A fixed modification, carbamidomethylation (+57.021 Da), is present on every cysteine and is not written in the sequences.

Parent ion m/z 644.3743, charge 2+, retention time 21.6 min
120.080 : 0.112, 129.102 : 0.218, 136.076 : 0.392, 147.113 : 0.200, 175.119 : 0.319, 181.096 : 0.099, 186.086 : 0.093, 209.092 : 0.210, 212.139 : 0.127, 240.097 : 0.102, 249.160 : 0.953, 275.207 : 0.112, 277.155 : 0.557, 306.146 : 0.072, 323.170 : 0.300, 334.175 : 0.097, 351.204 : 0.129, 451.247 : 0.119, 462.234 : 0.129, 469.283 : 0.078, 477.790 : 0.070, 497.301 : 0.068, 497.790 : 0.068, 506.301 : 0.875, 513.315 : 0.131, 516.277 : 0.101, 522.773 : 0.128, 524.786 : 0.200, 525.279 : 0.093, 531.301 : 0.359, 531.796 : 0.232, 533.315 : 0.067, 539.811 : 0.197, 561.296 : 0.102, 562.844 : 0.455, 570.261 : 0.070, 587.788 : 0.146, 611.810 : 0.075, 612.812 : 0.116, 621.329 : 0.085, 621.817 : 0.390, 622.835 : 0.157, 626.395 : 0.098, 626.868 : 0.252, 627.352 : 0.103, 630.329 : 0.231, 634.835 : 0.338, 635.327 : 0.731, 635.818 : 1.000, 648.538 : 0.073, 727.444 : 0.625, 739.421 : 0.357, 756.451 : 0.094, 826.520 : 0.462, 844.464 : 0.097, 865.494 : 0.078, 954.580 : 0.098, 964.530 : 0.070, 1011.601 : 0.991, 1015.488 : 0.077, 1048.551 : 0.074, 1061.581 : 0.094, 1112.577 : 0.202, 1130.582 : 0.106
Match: YLGQVTLTHKK
Conf.: near certain, 99%
Modifications: none
Chemical formula: C59H98N16O16
Error: -0.5 ppm
Cleavages seen: 9 of 10
Stretches of unproven order: T8-H9
Marked peaks: y1-H2O (129.102), imm Y (136.076), y1 (147.113), GQ internal (186.086), a2 (249.160), y2 (275.207), b2 (277.155), b3 (334.175), b4 (462.234), y8-NH3^2 (469.283), y8^2 (477.790), y9-H2O^2 (497.301), y9-NH3^2 (497.790), y9^2 (506.301), y4 (513.315), b5 (561.296), y10^2 (562.844), y5 (626.395), y6 (727.444), y7 (826.520), y8 (954.580), y9 (1011.601)

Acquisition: Recorded for this sample: run type: standard. The technique used to fragment the peptides was HCD. Origin: chemical peptide synthesis.